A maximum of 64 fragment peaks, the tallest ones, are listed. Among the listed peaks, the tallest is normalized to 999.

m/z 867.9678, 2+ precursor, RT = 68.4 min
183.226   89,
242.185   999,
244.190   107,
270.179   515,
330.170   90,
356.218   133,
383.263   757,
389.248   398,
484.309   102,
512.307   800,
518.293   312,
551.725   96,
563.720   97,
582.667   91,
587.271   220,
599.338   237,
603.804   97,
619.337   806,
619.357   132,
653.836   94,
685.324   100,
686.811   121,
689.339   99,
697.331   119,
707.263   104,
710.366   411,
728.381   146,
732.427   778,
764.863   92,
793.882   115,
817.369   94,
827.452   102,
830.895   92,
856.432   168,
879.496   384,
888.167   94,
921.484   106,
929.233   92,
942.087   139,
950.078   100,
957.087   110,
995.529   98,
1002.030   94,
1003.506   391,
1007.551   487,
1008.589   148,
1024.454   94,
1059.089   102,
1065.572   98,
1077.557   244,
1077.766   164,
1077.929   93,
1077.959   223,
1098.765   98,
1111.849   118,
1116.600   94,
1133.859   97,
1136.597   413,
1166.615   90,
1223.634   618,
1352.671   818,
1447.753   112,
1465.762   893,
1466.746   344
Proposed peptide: [Carbamidomethyl]-VLLESEQFLTELTR 0.70; something unlisted 0.30
Measured neutral mass: 1733.921 Da
Peak labels:
- 242.185: a2
- 270.179: b2
- 356.218: LLE internal
- 383.263: b3
- 389.248: y3
- 484.309: a4
- 512.307: b4
- 518.293: y4
- 599.338: b5
- 603.804: y10-NH3 2+
- 619.337: y5
- 710.366: b6-H2O
- 728.381: b6
- 732.427: y6
- 856.432: b7
- 879.496: y7
- 1003.506: b8
- 1007.551: y8
- 1116.600: b9
- 1136.597: y9
- 1223.634: y10
- 1352.671: y11
- 1447.753: y12-H2O
- 1465.762: y12

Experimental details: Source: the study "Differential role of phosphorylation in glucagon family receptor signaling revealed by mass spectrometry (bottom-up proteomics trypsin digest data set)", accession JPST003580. This sample is of Homo sapiens origin. Experimental condition: strain: FreeStyle 293-F; material: cells; treatment: GIP (1-42); dose: 1 µM; time: 10 min. Digestion: trypsin.